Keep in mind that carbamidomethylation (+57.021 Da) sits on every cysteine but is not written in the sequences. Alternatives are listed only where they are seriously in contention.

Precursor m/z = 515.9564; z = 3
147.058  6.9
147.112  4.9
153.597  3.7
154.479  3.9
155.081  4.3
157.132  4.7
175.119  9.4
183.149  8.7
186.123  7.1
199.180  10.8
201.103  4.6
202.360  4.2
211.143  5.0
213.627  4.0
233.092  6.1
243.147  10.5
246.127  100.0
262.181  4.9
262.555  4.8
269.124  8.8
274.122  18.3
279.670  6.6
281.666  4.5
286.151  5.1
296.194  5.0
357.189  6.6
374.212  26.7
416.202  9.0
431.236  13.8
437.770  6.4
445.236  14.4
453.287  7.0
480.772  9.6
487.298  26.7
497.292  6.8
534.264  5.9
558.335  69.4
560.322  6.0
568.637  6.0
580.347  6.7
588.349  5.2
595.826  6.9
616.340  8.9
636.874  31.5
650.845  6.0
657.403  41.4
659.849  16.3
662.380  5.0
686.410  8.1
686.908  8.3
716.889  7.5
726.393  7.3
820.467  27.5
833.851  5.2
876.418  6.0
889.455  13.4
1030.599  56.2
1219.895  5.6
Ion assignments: {"175.119": "y1 +R", "374.212": "y3 +AQ", "487.298": "y4 +L", "558.335": "y5 +A", "279.670": "y5^2+", "657.403": "y6 +V", "820.467": "y7 +Y", "1030.599": "y9 +PL", "636.874": "y12^2+ +GGK", "686.410": "y13^2+ +V", "274.122": "b2 +[+43.0058]-MV", "726.393": "b7", "889.455": "b8 +Y", "445.236": "b8^2+", "286.151": "y2-NH3", "357.189": "y3-NH3", "147.058": "a1", "246.127": "a2", "183.149": "internal PL-CO", "186.123": "internal GK", "211.143": "internal PL", "243.147": "internal GGK", "686.908": "y13^2+ iso1"}
Candidate sequences:
#1 [+43.0058]-MVGGKPLYVALAQR (confidence 80%)
#2 other (confidence 20%)
Precursor neutral mass: 1544.847 Da

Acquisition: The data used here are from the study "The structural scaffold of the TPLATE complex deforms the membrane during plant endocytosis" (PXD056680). The sample was obtained from Arabidopsis thaliana. Purified TPLATE complex crosslinked with DSSO in solution, reduced, alkylated, Trypsin/LysC digested; nanoLC on 50 cm μPAC C18 column, Orbitrap Fusion Lumos data-dependent acquisition with stepped HCD. The sample was digested using trypsin.